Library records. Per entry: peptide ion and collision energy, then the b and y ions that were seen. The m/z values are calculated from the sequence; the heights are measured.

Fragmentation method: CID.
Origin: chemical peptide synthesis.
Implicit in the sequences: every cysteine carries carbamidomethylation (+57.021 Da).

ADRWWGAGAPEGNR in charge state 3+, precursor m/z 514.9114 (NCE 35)
172.090 1 "b3 2+"
175.119 1 "y1"
187.071 1 "b2"
265.130 1 "b4 2+"
286.643 49 "y5 2+"
289.162 1 "y2"
322.162 2 "y6 2+"
343.172 2 "b3"
346.183 5 "y3"
350.672 2 "y7 2+"
358.169 2 "b5 2+"
386.191 2 "y8 2+"
386.680 2 "b6 2+"
414.702 1 "y9 2+"
422.198 9 "b7 2+"
450.709 7 "b8 2+"
475.226 6 "y4"
486.228 100 "b9 2+"
529.252 1 "b4"
534.754 1 "b10 2+"
572.279 69 "y5"
599.275 7 "b11 2+"
643.316 2 "y6"
678.831 1 "y12 2+"
684.808 1 "b13 2+"
700.337 7 "y7"
715.331 3 "b5"
736.345 1 "y13 2+"
771.374 1 "y8"
772.353 1 "b6"
828.396 1 "y9"
843.390 3 "b7"
900.411 2 "b8"
971.448 15 "b9"

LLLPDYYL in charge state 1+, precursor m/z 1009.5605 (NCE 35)
295.165 1 "y2"
340.259 2 "b3"
437.312 1 "b4"
458.229 2 "y3"
552.339 2 "b5"
573.255 1 "y4"
670.308 100 "y5"
715.403 30 "b6"
783.392 31 "y6"
878.466 38 "b7"
896.476 1 "y7"

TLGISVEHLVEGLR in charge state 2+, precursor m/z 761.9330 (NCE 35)
215.139 1 "b2"
272.160 13 "b3"
288.203 3 "y2"
345.224 23 "y3"
385.245 5 "b4"
412.243 3 "y7 2+"
419.227 4 "b8 2+"
472.277 3 "b5"
474.267 22 "y4"
525.303 2 "b10 2+"
526.298 6 "y9 2+"
569.814 21 "y10 2+"
571.345 4 "b6"
573.336 36 "y5"
589.824 4 "b11 2+"
618.335 4 "b12 2+"
626.356 14 "y11 2+"
654.867 100 "y12 2+"
686.420 31 "y6"
700.388 4 "b7"
711.409 14 "y13 2+"
823.478 58 "y7"
837.446 12 "b8"
950.531 15 "b9"
952.521 69 "y8"
1049.599 16 "b10"
1051.589 24 "y9"
1138.621 79 "y10"
1178.642 21 "b11"
1235.663 3 "b12"
1251.706 2 "y11"
1308.727 14 "y12"
1348.747 7 "b13"

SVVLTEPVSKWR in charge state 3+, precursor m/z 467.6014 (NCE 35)
175.119 1 "y1"
181.103 1 "y2 2+"
187.108 9 "b2"
245.150 1 "y3 2+"
286.176 4 "b3"
288.666 1 "y4 2+"
338.200 1 "y5 2+"
361.198 1 "y2"
386.727 1 "y6 2+"
399.260 5 "b4"
451.248 4 "y7 2+"
501.772 13 "y8 2+"
520.803 1 "b10 2+"
558.314 27 "y9 2+"
576.325 1 "y4"
607.848 100 "y10 2+"
629.350 1 "b6"
657.382 1 "y11 2+"
675.394 1 "y5"
726.403 1 "b7"
772.446 1 "y6"
825.472 1 "b8"

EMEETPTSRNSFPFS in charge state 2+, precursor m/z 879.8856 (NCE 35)
253.118 1 "y2"
261.090 1 "b2"
350.171 48 "y3"
390.133 2 "b3"
471.227 1 "y8 2+"
497.239 7 "y4"
519.176 2 "b4"
531.232 1 "b9 2+"
570.278 1 "y10 2+"
584.271 4 "y5"
588.253 1 "b10 2+"
620.223 9 "b5"
631.770 1 "b11 2+"
685.323 2 "y12 2+"
698.314 3 "y6"
705.304 6 "b12 2+"
717.276 1 "b6"
749.844 7 "y13 2+"
753.830 5 "b13 2+"
815.364 3 "y14 2+"
818.324 19 "b7"
827.364 25 "b14 2+"
854.416 5 "y7"
905.356 2 "b8"
941.448 4 "y8"
1042.495 2 "y9"
1061.457 4 "b9"
1139.548 43 "y10"
1175.500 4 "b10"
1240.596 8 "y11"
1262.532 7 "b11"
1369.638 3 "y12"
1409.600 100 "b12"
1498.681 1 "y13"
1629.721 1 "y14"

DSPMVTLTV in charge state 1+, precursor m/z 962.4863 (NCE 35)
300.119 1 "b3"
332.218 1 "y3"
431.159 4 "b4"
433.266 1 "y4"
530.228 12 "b5"
532.334 4 "y5"
631.276 8 "b6"
744.360 57 "b7"
760.427 16 "y7"
845.407 100 "b8"
847.459 2 "y8"

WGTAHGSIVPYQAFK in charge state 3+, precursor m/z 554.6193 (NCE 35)
183.113 1 "y3 2+"
244.108 1 "b2"
247.142 1 "y4 2+"
277.130 1 "b5 2+"
294.181 1 "y2"
305.640 1 "b6 2+"
328.674 1 "y5 2+"
345.156 1 "b3"
349.156 1 "b7 2+"
365.218 1 "y3"
377.200 71 "y6 2+"
405.698 5 "b8 2+"
416.193 1 "b4"
426.734 10 "y7 2+"
455.233 28 "b9 2+"
493.277 2 "y4"
503.759 2 "b10 2+"
526.792 1 "y9 2+"
585.291 1 "b11 2+"
623.833 1 "y11 2+"
656.340 4 "y5"
659.351 1 "y12 2+"
697.305 1 "b7"
709.875 3 "y13 2+"
753.393 100 "y6"
758.373 1 "b14 2+"
810.389 12 "b8"
852.461 5 "y7"
909.458 17 "b9"
965.545 1 "y8"
1052.578 1 "y9"
1109.599 1 "y10"

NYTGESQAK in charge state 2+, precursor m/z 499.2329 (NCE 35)
147.113 2 "y1"
217.124 1 "y4 2+"
218.150 2 "y2"
278.114 41 "b2"
310.156 1 "y6 2+"
346.208 2 "y3"
360.680 5 "y7 2+"
379.161 12 "b3"
433.241 12 "y4"
436.183 2 "b4"
442.211 12 "y8 2+"
562.283 3 "y5"
565.225 4 "b5"
619.305 33 "y6"
652.257 1 "b6"
720.352 100 "y7"
780.316 3 "b7"
851.353 4 "b8"
883.416 2 "y8"